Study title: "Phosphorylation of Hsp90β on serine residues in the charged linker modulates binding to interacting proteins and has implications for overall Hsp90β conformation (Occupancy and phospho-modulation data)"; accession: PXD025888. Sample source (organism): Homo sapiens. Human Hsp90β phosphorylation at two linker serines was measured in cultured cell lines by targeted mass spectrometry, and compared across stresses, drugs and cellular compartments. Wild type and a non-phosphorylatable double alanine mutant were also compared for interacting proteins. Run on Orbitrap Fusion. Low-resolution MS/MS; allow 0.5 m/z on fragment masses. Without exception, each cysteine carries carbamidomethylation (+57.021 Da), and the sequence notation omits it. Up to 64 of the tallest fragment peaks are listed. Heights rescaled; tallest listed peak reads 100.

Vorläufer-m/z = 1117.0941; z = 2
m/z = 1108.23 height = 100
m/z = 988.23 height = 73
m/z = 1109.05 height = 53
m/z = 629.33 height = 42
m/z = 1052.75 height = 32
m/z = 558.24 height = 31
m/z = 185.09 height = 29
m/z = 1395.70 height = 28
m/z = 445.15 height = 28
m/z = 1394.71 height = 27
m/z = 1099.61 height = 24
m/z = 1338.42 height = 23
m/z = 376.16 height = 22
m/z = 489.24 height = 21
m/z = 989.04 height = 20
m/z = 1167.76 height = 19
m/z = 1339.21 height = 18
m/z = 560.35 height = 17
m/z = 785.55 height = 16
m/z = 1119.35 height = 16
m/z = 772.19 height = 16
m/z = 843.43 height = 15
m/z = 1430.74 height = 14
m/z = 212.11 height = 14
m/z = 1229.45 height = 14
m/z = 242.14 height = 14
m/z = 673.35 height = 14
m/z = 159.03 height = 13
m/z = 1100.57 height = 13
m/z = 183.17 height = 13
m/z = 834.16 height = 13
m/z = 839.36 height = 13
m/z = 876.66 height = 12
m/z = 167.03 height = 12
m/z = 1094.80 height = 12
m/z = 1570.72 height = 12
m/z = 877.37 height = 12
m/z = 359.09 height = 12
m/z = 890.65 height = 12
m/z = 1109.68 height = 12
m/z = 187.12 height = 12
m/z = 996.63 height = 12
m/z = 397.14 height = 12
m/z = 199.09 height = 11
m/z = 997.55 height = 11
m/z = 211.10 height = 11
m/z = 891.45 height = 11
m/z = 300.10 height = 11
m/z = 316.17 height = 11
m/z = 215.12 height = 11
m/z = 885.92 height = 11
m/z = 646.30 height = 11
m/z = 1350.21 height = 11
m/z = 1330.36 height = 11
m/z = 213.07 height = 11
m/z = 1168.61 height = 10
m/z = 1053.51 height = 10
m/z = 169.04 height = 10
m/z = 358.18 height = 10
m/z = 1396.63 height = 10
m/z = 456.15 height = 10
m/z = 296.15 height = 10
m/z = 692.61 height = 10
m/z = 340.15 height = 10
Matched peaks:
immonium W 159.03
y1-H2O 167.03
y1 185.09
y2 242.14
b3 316.17
b4-H2O 445.15
b5 560.35
y6-H2O 646.30
b6 673.35
b12++ 785.55
b7 839.36
y14++ 885.92
b14++ 890.65
y16++ 988.23
b16++ 996.63
y17++ 1052.75
precursor-H2O++ 1108.23
y11 1394.71
y11 isotope 1395.70
Assignment: EEGFPIR(+10)PHYFWPLLVGR(+10) [secure]
Modifications: a heavy SILAC label on R7 and a heavy SILAC label on R18 | Elemental formula: C96[13C]12H153N19[15N]8O24 | Monoisotopic mass: 2232.1747 Da | Neutral mass: 2232.174 Da | Residues the ladder does not order: P8-W12, P13-L14, L15-V16